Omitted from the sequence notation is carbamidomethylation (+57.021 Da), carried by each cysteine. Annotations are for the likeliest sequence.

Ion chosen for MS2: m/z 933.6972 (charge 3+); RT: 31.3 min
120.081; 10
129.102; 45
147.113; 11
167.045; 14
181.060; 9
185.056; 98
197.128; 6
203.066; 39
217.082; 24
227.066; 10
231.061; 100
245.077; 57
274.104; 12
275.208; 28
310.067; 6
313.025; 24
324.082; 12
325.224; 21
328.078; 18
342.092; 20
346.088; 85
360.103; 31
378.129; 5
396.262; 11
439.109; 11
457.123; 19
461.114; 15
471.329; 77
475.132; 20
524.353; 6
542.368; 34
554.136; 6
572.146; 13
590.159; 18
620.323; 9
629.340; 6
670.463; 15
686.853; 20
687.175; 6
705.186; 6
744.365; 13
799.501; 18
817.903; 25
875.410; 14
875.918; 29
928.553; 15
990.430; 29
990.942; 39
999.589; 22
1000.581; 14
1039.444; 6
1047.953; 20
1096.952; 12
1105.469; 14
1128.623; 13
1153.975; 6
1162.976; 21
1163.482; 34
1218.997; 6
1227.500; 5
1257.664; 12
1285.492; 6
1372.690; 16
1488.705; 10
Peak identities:
147.113 → y1+ +K
275.208 → y2+ +K
471.329 → y4+ +PV
542.368 → y5+ +A
670.463 → y6+ +K
799.501 → y7+ +E
928.553 → y8+ +E
999.589 → y9+ +A
1128.623 → y10+ +E
1257.664 → y11+ +E
629.340 → y11++
1372.690 → y12+ +D
686.853 → y12++
744.365 → y13++ +D
817.903 → y14++ +F
875.410 → y15++ +D
990.430 → y17++ +DD
1047.953 → y18++ +D
1105.469 → y19++ +D
1162.976 → y20++ +D
1227.500 → y21++ +E
231.061 → b2+ +DD
346.088 → b3+ +D
475.132 → b4+ +E
590.159 → b5+ +D
705.186 → b6+ +D
129.102 → y1-H2O+
1039.444 → y18-NH3++
1096.952 → y19-NH3++
1153.975 → y20-H2O++
1218.997 → y21-NH3++
328.078 → b3-H2O+
457.123 → b4-H2O+
572.146 → b5-H2O+
687.175 → b6-H2O+
203.066 → a2+
197.128 → int PV
217.082 → int DE-CO
227.066 → int DE-H2O
245.077 → int DE
325.224 → int PVK
342.092 → int DDE-H2O
360.103 → int DDE
378.129 → int DDF
396.262 → int KAPV
461.114 → int DDDD
120.081 → imm(F)
875.918 → y15++ 13C
1163.482 → y20++ 13C
Peptide call: DDDEDDDDDDFDDEEAEEKAPVKK 0.99
Modifications: none | Calculated monoisotopic mass: 2798.0686 Da | Bond coverage: 20 of 23 | Protein: Nucleophosmin (NPM1, P06748) | Position in protein: 171-194 | Species: Homo sapiens | Neutral mass: 2798.070 Da

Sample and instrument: Organism of origin: Homo sapiens. Note that fragmentation was by HCD.